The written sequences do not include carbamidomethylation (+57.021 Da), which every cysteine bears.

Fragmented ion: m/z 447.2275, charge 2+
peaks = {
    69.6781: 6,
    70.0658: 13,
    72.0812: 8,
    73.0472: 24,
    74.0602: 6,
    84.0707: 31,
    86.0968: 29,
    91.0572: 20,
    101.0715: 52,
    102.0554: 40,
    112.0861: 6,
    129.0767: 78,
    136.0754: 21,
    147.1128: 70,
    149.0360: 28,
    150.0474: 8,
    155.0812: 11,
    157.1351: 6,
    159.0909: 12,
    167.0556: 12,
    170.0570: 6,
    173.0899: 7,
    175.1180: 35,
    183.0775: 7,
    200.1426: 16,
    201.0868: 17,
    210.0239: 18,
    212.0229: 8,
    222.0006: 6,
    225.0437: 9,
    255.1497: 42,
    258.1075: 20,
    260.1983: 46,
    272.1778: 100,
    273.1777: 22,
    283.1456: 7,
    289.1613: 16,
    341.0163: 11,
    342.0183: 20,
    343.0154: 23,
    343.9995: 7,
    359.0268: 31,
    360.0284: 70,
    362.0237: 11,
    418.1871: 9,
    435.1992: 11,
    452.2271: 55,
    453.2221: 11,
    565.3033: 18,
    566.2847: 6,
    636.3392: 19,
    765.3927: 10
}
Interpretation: GAEAIYNR
Match confidence: near certain
Molecular formula: C38H60N12O13
Calculated monoisotopic mass: 892.4403 Da
Backbone bonds with an ion: 6 of 7
Ion assignments: {"y1+": 175.1180, "y2+": 289.1613, "y3+": 452.2271, "y4+": 565.3033, "y5+": 636.3392, "y6+": 765.3927, "b3+": 258.1075, "y3-NH3+": 435.1992, "a2+": 101.0715, "imm. L/I": 86.0968, "imm. E": 102.0554, "imm. R-NH3": 112.0861, "imm. Y": 136.0754}

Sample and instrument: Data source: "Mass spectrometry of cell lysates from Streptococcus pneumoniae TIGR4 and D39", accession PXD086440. Species listed for the study: Streptococcus pneumoniae TIGR4 and Streptococcus pneumoniae D39. Experimental condition: strain: D39; genotype: wild type; material: cell lysate; extract: size-exclusion fractions 4-5, >10 kDa, SDS-PAGE band. Protease used: trypsin. The measurements were made on Q Exactive HF.